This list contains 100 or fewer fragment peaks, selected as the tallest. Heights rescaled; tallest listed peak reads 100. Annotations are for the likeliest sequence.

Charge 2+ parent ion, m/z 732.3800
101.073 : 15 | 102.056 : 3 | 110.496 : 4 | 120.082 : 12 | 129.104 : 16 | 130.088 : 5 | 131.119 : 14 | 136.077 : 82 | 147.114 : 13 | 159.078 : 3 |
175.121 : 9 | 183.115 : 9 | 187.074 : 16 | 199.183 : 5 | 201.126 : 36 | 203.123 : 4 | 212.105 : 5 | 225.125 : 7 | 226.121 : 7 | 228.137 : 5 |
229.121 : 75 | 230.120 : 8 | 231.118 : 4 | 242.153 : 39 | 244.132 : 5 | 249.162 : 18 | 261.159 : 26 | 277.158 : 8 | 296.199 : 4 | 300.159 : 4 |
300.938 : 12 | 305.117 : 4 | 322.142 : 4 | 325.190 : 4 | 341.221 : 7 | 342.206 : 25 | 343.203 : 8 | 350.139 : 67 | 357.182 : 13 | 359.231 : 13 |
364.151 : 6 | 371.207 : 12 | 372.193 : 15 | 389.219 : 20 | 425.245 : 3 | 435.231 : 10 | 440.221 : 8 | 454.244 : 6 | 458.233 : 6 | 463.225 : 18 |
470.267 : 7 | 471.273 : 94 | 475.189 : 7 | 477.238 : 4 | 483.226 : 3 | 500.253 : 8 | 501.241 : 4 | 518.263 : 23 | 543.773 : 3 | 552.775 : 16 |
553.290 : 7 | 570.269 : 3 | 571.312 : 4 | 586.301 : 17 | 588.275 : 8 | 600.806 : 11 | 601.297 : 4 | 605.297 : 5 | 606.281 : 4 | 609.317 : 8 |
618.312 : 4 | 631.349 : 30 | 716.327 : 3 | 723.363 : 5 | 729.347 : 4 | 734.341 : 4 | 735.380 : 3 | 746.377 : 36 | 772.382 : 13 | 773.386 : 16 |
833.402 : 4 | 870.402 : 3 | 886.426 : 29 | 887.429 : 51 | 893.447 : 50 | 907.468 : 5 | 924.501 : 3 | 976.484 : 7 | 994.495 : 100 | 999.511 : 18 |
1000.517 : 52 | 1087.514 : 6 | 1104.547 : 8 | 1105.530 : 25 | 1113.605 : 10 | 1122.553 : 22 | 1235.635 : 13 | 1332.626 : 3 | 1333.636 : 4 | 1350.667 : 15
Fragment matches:
147.114: y1
261.159: y2
389.219: y3
518.263: y4
631.349: y5
746.377: y6
893.447: y7
994.495: y8
1122.553: y9
1235.635: y10
1350.667: y11
229.121: b2
342.206: b3
470.267: b4
571.312: b5
129.104: y1-18
130.088: y1-17
244.132: y2-17
371.207: y3-18
372.193: y3-17
500.253: y4-18
501.241: y4-17
729.347: y6-17
976.484: y8-18
1104.547: y9-18
1105.530: y9-17
552.775: y9-18^2
609.317: y10-18^2
1333.636: y11-17
201.126: a2
242.153: internal-LQ
325.190: internal-LQT-18
343.203: internal-LQT
357.182: internal-DLQ
458.233: internal-DLQT
477.238: internal-TFDL
101.073: imm. Q
102.056: imm. E
120.082: imm. F
What it could be: {"IDLQTFDLEQNK": "confident, 99%"}
Modifications: none
Calculated mass: 1462.7304 Da
Precursor mass error: +10.3 ppm
Explained intensity: 49%
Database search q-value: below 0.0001
Precursor neutral mass: 1462.745 Da
Another precursor seems to contribute: GEYIINWDPQAR (2+), giving y1 175.121, b2 187.074, b3 350.139, b4 463.225, y4 471.273, y5 586.301, y6 772.382, y7 886.426, y8 999.511

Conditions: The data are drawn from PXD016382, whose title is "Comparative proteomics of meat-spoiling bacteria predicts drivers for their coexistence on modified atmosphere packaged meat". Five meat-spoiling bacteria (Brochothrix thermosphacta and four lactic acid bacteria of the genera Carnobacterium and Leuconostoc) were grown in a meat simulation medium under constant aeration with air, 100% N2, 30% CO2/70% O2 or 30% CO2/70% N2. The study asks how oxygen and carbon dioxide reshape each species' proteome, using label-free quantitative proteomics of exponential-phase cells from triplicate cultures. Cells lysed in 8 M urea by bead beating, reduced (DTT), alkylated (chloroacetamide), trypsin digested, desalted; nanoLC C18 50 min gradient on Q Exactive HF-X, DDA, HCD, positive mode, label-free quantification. Sample details: material: bacterial cells; medium: meat simulation medium; time: exponential growth phase. The proteins had been digested by trypsin. How were the spectra acquired? On Q Exactive HF-X, using HCD.